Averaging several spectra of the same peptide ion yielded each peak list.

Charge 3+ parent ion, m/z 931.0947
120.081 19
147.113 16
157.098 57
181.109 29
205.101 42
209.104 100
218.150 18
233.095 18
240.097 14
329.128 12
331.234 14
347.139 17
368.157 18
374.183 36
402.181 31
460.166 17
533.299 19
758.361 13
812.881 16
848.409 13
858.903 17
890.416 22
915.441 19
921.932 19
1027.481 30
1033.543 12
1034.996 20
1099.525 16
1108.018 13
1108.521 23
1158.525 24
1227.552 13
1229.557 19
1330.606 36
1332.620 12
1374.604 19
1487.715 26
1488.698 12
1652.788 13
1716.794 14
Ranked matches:
- TMGGMVEQQLSDAITAMHNQDSDLAK [99%]
Matched intensity: 47%; Backbone bonds with an ion: 14 of 25; Protein: Phosphate-specific transport system accessory protein PhoU (phoU, P0A9K7); Protein positions: 27-52; Taxon: Escherichia coli; Stretches of unproven order: T1-M2, M5-V6, E7-Q9, S11-I14, N19-D21, S22-D23
Identified fragments: {"a_2": 205.101, "y_12": 1330.606, "y_9": 1027.481, "y_10": 1158.525, "y_20 2+ iso1": 1108.521, "y_8": 890.416, "y_19-NH3 2+": 1034.996, "y_17 2+": 915.441, "y_11": 1229.557, "y_5": 533.299, "b_2": 233.095, "y_2": 218.150, "b_4": 347.139, "b_5-H2O": 460.166, "y_16 2+": 858.903, "y_1": 147.113, "y_16": 1716.794, "y_3": 331.234, "y_7-H2O": 758.361, "y_20 2+": 1108.018, "b_4-H2O": 329.128}

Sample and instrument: Sample origin: Escherichia coli. The experiment used HCD for fragmentation.